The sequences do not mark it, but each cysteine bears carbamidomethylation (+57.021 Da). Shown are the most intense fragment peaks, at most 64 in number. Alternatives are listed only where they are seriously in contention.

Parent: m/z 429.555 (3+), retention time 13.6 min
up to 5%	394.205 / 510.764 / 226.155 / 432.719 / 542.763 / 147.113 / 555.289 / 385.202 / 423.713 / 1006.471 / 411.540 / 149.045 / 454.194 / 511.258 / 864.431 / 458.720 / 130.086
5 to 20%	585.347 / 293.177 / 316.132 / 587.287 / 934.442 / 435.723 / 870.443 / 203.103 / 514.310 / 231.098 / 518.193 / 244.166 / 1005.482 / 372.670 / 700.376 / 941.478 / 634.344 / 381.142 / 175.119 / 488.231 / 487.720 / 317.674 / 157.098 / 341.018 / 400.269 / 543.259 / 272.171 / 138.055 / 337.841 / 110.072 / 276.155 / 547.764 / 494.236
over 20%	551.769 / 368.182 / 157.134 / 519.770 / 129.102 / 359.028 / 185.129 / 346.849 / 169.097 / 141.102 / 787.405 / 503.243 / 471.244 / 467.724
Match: LAPAM[Oxidation]SDANRPK
Chance of being right: 0.99
Next best: none
Modified residues: oxidation on M5; Molecular formula: C53H91N17O18S; Intensity explained: 77%; Cleavages seen: 10 of 11; Observed mass: 1285.643 Da; Residues the ladder does not order: L1-A2
Fragment matches: 147.113 (y1 +K); 244.166 (y2 +P); 400.269 (y3 +R); 514.310 (y4 +N); 585.347 (y5 +A); 293.177 (y5++); 700.376 (y6 +D); 787.405 (y7 +S); 394.205 (y7++); 934.442 (y8 +M[Oxidation]); 467.724 (y8++); 1005.482 (y9 +A); 503.243 (y9++); 551.769 (y10++ +P); 368.182 (y10+++); 185.129 (b2 +LA); 587.287 (b6); 129.102 (y1-H2O); 130.086 (y1-NH3); 226.155 (y2-H2O); 385.202 (y7-H2O++); 870.443 (y8-CH4SO); 435.723 (y8-CH4SO++); 458.720 (y8-H2O++); 941.478 (y9-CH4SO); 471.244 (y9-CH4SO++); 494.236 (y9-H2O++); 519.770 (y10-CH4SO++); 542.763 (y10-H2O++); 543.259 (y10-NH3++); 157.134 (a2); 141.102 (internal-AP-CO); 169.097 (internal-AP); 316.132 (internal-PAM[Oxidation]); 518.193 (internal-PAM[Oxidation]SD)

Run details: Sampled organism(s): Methylocystis hydrogenophila. Sample details: strain: SC2; material: cells. The proteins underwent trypsin digestion. Spectra were acquired on Q Exactive.